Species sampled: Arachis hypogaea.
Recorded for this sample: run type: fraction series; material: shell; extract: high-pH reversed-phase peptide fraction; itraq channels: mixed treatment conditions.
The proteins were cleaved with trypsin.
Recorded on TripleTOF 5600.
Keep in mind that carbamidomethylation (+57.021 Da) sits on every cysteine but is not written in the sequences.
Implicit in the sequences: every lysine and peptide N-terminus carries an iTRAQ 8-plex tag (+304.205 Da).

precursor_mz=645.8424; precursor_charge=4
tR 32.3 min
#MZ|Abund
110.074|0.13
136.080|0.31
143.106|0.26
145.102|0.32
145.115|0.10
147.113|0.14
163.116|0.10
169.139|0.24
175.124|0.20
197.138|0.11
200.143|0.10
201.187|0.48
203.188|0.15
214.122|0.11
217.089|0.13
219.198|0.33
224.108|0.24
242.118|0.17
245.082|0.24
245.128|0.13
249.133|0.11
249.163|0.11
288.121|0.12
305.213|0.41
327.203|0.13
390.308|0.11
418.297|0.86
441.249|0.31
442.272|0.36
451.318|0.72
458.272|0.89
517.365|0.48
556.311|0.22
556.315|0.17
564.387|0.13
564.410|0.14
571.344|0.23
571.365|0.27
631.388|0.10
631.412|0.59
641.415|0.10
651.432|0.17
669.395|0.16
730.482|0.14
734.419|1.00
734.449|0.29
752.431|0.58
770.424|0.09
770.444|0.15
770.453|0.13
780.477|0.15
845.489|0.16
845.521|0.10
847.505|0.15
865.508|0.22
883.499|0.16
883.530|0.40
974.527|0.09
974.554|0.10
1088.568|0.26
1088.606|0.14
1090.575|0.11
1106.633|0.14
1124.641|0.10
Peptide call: HNLTLPSGLTADEFESLK
P(correct): 0.99
PTMs: only the fixed ones
Formula: C101[13C]14H186N28[15N]2O36
Calculated mass: 2579.4056 Da
Precursor mass error: -25.2 ppm
Explained intensity: 27%
Precursor neutral mass: 2579.340 Da
Stretches of unproven order: P6-G8, L9-F14
Fragment annotation: 110.074 imm H | 288.121 int TAD | 305.213 tag ion | 442.272 b1 | 451.318 y1 | 556.315 b2 | 564.410 y2 | 651.432 y3 | 669.395 b3 | 752.431 b4-H2O | 770.444 b4 | 780.477 y4 | 865.508 b5-H2O | 883.530 b5 | 1106.633 b8-H2O | 1124.641 b8